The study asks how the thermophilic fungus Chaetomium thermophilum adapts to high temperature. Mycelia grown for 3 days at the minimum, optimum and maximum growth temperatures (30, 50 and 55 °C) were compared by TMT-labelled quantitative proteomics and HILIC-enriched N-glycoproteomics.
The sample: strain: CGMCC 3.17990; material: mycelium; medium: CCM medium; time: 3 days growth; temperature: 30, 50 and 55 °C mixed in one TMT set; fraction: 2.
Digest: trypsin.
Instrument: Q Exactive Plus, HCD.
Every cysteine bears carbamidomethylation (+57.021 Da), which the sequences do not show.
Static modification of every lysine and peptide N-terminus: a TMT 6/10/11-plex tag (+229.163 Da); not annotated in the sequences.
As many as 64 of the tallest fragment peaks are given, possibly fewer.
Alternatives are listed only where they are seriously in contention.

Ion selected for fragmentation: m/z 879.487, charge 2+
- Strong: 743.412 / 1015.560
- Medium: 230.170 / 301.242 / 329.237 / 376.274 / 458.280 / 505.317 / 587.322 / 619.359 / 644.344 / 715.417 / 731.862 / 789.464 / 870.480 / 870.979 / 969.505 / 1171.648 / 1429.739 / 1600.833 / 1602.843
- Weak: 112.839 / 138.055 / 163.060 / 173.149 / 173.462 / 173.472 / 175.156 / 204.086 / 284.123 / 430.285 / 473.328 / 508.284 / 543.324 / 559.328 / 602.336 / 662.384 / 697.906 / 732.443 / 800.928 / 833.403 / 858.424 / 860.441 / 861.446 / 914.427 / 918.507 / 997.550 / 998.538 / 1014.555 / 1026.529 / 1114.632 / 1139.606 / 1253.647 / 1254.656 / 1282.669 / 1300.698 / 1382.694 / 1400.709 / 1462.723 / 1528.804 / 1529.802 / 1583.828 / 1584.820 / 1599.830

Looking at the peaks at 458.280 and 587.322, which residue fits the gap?
The peaks are 129.042 apart, matching glutamate (E) with residue mass 129.043.

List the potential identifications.
VEEGVPEGLNEK
Estimated probability: 0.99
Also possible: none found

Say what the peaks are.
1015.560	y7
743.412	b5
644.344	b4
230.170	intact tag
715.417	y4-NH3
458.280	b2
789.464	y5
376.274	y1
587.322	b3
329.237	b1
870.979	precursor-NH3++
301.242	a1
619.359	y3
1171.648	y9
1429.739	y11
870.480	precursor-H2O++
505.317	y2
969.505	b7
1300.698	y10
559.328	a3
1382.694	b11
1026.529	b8
1139.606	b9
1114.632	y8
918.507	y6
998.538	y7-NH3
997.550	y7-H2O
430.285	a2
1254.656	b10 isotope
508.284	y7++
284.123	internal-PEG
1253.647	b10
732.443	y4
602.336	y3-NH3
1282.669	y10-H2O

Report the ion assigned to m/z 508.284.
At m/z 508.284: y7++, corresponding to the last 7 residues (PEGLNEK), charge 2+.